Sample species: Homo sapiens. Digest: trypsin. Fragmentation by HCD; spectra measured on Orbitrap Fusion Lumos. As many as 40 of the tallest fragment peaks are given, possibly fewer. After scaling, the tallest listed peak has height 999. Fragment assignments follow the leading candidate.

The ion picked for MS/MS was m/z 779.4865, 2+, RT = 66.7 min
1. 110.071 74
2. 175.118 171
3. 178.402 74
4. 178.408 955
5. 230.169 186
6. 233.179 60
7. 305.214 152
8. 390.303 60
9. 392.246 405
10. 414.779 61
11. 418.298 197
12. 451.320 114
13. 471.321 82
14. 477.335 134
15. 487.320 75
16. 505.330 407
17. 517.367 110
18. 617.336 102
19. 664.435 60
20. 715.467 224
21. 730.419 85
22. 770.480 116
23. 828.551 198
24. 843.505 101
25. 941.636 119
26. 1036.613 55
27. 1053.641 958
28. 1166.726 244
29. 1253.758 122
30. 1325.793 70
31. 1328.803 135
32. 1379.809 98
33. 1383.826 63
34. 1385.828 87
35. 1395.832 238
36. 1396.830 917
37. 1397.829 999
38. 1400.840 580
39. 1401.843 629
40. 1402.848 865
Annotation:
y1	175.12
y6	617.34
y7	730.42
y8	843.51
y10	1053.64
y11	1166.73
b1	392.25
b2	505.33
b4	715.47
b5	828.55
b6	941.64
y10-NH3	1036.61
b2-H2O	487.32
a2	477.34
precursor-H2O 2+	770.48
intact tag	305.21
Best hit: (tmtpro)-SLPLLLSQAGVR (99%)
Mods: a TMTpro tag on the N-terminus | Calculated monoisotopic mass: 1556.9575 Da | Bond coverage: 6 of 11 | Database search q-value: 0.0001 | Protein match: N-sulphoglucosamine sulphohydrolase (SGSH, P51688) | Organism: Homo sapiens